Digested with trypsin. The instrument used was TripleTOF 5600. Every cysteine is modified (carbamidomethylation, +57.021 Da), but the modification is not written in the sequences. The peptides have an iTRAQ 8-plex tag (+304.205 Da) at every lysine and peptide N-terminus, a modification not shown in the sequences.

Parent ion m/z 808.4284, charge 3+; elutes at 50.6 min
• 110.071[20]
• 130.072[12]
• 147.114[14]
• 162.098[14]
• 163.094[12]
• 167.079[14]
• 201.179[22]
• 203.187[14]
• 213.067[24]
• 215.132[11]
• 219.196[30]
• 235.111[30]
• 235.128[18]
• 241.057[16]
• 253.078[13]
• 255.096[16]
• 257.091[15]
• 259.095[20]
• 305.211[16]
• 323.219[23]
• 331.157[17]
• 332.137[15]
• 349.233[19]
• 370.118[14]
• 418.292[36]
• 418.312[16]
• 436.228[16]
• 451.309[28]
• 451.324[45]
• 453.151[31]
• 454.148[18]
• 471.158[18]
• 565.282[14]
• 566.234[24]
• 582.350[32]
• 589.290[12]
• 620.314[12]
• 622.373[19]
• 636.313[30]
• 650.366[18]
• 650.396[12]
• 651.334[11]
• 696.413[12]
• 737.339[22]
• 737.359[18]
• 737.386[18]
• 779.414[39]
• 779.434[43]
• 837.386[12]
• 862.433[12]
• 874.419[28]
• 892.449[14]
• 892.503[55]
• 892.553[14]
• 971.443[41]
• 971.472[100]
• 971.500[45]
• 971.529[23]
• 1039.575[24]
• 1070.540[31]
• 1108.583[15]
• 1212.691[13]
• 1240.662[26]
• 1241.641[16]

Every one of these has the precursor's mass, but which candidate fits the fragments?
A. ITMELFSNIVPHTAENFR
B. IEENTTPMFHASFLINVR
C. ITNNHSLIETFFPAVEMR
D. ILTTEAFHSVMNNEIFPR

The answer is A, ITMELFSNIVPHTAENFR. For the b and y ions, the match counts are 13 for A, 1 for B, 2 for C and 1 for D.

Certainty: confident
Explained peaks: y8 (971.472) | b5 (892.503) | b4 (779.434) | b1 (418.292) | y9 (1070.540) | y5 (636.313) | y7 (874.419) | b8 (1240.662) | b6 (1039.575) | imm. H (110.071) | y6 (737.359) | whole tag (305.211) | y3 (436.228) | b7-18 (1108.583) | y4 (565.282) | b3 (650.396)